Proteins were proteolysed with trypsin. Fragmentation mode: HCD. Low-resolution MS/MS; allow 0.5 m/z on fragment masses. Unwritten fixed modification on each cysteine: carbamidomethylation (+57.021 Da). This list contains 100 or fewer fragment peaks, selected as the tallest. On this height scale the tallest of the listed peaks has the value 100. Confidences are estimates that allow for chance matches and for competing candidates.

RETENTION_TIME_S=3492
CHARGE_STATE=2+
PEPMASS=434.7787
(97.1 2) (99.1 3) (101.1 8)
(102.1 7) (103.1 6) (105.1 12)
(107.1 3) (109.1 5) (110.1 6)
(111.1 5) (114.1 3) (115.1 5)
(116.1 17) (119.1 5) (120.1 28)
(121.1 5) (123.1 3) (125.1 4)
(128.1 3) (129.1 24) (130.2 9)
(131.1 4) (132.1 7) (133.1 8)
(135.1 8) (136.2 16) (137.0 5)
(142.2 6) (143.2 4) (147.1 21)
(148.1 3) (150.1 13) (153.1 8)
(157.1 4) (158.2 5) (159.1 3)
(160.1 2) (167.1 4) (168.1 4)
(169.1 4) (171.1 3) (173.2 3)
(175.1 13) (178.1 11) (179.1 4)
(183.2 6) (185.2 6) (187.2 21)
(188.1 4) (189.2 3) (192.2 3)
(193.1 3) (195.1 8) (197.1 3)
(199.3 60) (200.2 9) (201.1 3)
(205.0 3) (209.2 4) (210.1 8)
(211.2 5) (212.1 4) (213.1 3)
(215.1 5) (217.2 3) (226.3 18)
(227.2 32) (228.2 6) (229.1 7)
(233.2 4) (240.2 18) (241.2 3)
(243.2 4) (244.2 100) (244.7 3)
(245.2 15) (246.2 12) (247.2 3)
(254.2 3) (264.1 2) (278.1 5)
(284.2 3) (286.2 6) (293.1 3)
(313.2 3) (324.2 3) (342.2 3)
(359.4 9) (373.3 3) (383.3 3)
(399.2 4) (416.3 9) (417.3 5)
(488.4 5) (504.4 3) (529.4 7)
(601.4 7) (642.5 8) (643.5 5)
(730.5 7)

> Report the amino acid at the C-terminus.
Lysine, K.

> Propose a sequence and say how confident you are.
LLIIGDPK
ID confidence: 0.99
Alternative assignments: -

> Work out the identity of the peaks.
m/z 129.1: y1-H2O
m/z 147.1: y1
m/z 199.3: a2
m/z 226.3: y2-H2O
m/z 227.2: b2
m/z 244.2: y2
m/z 342.2: y3-NH3
m/z 359.4: y3
m/z 399.2: y4-NH3
m/z 416.3: y4
m/z 529.4: y5
m/z 642.5: y6

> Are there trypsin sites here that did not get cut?
Missed sites: 0.

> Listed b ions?
b2.

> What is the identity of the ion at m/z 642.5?
m/z 642.5 is due to y6, that is, the last 6 residues (IIGDPK), charge 1+.